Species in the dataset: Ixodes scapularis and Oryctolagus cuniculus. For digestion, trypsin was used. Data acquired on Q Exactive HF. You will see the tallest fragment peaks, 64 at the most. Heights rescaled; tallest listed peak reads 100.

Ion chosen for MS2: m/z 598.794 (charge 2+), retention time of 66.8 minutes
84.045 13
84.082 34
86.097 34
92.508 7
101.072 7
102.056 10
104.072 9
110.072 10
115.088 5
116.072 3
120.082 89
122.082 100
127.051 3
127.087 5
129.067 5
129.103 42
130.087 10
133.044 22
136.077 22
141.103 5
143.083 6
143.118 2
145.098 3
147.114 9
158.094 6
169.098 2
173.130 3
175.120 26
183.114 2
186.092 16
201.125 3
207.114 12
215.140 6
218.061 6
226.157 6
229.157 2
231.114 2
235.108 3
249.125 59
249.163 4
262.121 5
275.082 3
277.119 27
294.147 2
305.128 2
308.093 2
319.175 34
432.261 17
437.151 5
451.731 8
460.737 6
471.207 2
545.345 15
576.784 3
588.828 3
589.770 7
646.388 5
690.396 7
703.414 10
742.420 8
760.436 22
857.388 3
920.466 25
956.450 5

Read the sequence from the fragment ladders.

The precursor at m/z 598.794 with charge 2+ has a neutral mass of 1195.573 Da.

y series, C-terminal residue first, counted from water plus a proton (19.018):
y1 175.120: +156.102 = R
y3 319.175: +144.055 = a gap consistent with G + S
y4 432.261: +113.086 = L/I
y5 545.345: +113.084 = L/I
y6 646.388: +101.043 = T
y7 703.414: +57.026 = G
y8 760.436: +57.022 = G
y9 920.466: +160.030 = C(+57.02)
Spacing between the final y ion and MH+: 276.11 = a gap consistent with E + F

b ladder, read from the N-terminal end, beginning with a proton (1.007):
b2 277.119: +276.112 = a gap consistent with E + F
b3 437.151: +160.032 = C(+57.02)

Together the steps give (276.112 Da)C(+57.02)GGTLL(144.055 Da)R, with each open stretch written as its mass. L stands for leucine or isoleucine, which have the same mass.

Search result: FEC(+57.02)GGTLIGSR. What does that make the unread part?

FE weighs 276.111, for the gap of 276.112.
GS weighs 144.053, for the gap of 144.055.
The peptide's calculated mass is 1195.566 Da.

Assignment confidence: 0.99
Explained peaks:
84.045,immonium E-H2O
86.097,immonium L/I
102.056,immonium E
120.082,immonium F
133.044,immonium C(cam)
158.094,y1-NH3
175.120,y1
215.140,internal-TL
218.061,internal-C(+57.02)G
249.125,a2
275.082,internal-C(+57.02)GG
277.119,b2
319.175,y3
432.261,y4
437.151,b3
451.731,y9-H2O 2+
460.737,y9 2+
545.345,y5
646.388,y6
703.414,y7
742.420,y8-H2O
760.436,y8
920.466,y9